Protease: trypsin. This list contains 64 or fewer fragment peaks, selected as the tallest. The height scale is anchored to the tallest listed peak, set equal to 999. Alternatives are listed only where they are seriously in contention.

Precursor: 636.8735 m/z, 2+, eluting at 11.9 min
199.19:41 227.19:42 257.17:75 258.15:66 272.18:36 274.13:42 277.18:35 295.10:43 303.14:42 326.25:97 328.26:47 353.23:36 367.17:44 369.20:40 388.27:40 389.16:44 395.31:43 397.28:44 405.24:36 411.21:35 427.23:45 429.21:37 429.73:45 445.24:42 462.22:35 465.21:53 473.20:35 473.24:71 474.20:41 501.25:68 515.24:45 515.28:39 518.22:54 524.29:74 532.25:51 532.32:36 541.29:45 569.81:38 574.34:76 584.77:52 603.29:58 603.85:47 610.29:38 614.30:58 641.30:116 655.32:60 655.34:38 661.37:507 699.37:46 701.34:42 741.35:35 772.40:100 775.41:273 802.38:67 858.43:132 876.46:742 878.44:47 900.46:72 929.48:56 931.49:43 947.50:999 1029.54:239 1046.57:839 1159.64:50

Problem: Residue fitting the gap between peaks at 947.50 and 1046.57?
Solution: The step is 99.07; valine (V) has residue mass 99.07 and matches it.

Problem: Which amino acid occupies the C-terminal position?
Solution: K (lysine).

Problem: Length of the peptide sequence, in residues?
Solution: 11 amino acid residues.

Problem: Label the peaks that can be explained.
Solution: 258.15 (y2-NH3) | 397.28 (b4) | 429.73 (y7-H2O^2) | 501.25 (NSWL internal) | 574.34 (y4) | 661.37 (y5) | 775.41 (y6) | 858.43 (y7-H2O) | 876.46 (y7) | 929.48 (y8-H2O) | 947.50 (y8) | 1029.54 (y9-NH3) | 1046.57 (y9) | 1159.64 (y10)

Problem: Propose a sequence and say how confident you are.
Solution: LIVATNSWLQK
Assignment confidence: firm
Other candidates: none in contention

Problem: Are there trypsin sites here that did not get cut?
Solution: The peptide contains none.